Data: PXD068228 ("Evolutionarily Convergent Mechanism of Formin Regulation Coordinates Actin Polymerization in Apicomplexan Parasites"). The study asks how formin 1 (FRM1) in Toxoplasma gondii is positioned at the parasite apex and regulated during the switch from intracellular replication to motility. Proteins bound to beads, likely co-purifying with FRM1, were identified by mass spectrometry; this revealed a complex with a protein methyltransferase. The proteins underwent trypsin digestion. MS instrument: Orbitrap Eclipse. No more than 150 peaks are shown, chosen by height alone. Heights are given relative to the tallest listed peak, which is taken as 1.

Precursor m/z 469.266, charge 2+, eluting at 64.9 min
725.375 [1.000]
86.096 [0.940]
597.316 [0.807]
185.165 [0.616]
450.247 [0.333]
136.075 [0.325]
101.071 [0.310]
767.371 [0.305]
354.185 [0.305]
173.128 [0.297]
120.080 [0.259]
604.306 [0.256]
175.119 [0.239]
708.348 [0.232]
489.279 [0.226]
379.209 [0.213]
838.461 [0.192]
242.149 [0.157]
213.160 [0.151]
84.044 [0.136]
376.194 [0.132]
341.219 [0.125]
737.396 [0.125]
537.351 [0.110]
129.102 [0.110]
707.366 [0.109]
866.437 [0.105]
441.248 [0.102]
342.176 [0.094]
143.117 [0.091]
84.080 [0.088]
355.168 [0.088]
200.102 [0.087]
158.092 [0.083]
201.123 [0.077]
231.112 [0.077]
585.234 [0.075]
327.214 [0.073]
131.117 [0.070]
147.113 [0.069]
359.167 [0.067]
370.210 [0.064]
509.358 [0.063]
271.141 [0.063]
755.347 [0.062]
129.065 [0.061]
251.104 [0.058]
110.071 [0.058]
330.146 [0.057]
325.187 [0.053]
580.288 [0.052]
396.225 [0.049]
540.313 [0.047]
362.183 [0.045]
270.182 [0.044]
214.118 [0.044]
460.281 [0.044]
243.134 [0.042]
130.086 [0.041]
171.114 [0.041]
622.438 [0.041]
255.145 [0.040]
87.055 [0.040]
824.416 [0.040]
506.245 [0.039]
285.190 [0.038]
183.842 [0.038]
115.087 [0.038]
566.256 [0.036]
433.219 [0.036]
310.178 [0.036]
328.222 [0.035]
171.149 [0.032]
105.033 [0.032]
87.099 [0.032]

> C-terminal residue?
R (arginine).

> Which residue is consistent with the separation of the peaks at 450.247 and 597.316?
For a gap of 147.069, the match is phenylalanine (F), with residue mass 147.068.

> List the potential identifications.
VLQFAGFR
Estimated confidence: confident, 99%

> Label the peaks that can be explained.
Q-NH3 immonium 84.044, L/I immonium 86.096, L/I immonium M+1 87.099, Q immonium 101.071, F immonium 120.080, y1-NH3 158.092, y1 175.119, a2 185.165, b2 213.160, int(LQ) 242.149, b3 341.219, y3-NH3 362.183, y3 379.209, y4-NH3 433.219, y4 450.247, y5-NH3 580.288, y5 597.316, y6-NH3 708.348, y6 725.375, y7 838.461
Probably co-isolated: GAAAAVVVYDISNR (3+), giving b2 129.065, b3 200.102, b4 271.141, b5 342.176, y3 376.194, b6 441.248, y4 489.279, b7 540.313, y5 604.306, y6 767.371, y7 866.437